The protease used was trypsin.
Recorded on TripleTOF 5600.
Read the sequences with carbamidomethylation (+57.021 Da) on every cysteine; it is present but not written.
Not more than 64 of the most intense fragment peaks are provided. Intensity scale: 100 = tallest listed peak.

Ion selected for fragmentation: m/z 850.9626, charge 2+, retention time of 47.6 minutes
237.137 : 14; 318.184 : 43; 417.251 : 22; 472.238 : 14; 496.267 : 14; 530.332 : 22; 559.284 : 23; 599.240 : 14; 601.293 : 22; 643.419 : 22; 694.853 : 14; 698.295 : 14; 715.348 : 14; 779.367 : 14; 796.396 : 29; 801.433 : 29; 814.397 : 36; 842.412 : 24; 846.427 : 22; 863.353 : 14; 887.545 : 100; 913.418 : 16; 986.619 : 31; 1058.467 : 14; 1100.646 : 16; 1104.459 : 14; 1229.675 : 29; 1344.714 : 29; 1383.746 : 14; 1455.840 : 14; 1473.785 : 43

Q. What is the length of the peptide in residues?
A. Number of residues: 15.

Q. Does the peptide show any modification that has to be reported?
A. No, none.

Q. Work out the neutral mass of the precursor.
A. 1699.911 Da, i.e. (m/z − 1.00728) × 2.

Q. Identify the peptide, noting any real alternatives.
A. VKEDENVPFLLVGNK
Confidence: 99%
Could also be: none

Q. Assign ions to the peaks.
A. 417.251 [y4]; 472.238 [b4]; 530.332 [y5]; 601.293 [b5]; 643.419 [y6]; 698.295 [b6-NH3]; 796.396 [b7-H2O]; 801.433 [y14(2+)]; 814.397 [b7]; 887.545 [y8]; 986.619 [y9]; 1100.646 [y10]; 1229.675 [y11]; 1344.714 [y12]; 1383.746 [b12]; 1473.785 [y13]

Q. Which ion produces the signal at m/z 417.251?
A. Peak m/z 417.251 -> y4: the last 4 residues (VGNK), charge 1+.

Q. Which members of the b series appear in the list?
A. b4, b5, b7 and b12.

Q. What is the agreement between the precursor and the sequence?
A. The calculated m/z comes out at 850.9645, for an error of -2.3 ppm.